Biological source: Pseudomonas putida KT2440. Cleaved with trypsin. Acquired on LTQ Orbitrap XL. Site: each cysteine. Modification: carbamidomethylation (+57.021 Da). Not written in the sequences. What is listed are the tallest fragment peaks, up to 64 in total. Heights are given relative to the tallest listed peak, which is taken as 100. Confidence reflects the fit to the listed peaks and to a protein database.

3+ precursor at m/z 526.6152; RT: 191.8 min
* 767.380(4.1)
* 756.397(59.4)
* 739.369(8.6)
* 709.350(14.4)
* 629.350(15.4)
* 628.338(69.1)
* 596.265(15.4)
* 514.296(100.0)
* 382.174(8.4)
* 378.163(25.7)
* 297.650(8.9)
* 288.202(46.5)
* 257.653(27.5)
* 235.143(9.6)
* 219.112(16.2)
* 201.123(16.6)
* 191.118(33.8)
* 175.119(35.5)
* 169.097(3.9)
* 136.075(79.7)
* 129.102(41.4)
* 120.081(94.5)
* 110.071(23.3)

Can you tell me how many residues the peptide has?
It contains 13 residues.

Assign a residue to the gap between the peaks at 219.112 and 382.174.
The interval measures 163.062 and matches tyrosine (Y), residue mass 163.063.

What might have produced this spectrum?
FAYVDILQNPEIR
Confidence in the match: confident, 99%

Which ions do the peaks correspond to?
514.296 (y4), 120.081 (imm(F)), 136.075 (imm(Y)), 628.338 (y5), 756.397 (y6), 288.202 (y2), 175.119 (y1), 191.118 (a2), 257.653 (y4^2+), 378.163 (internal-YVD), 219.112 (b2), 596.265 (b5), 709.350 (b6), 739.369 (y6-NH3), 382.174 (b3)

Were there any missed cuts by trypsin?
Zero.

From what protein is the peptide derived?
Glutaredoxin (grxD, Q88NX2), residues 46 to 58.

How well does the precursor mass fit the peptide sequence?
Calculated m/z 526.6156 implies an error of -0.7 ppm.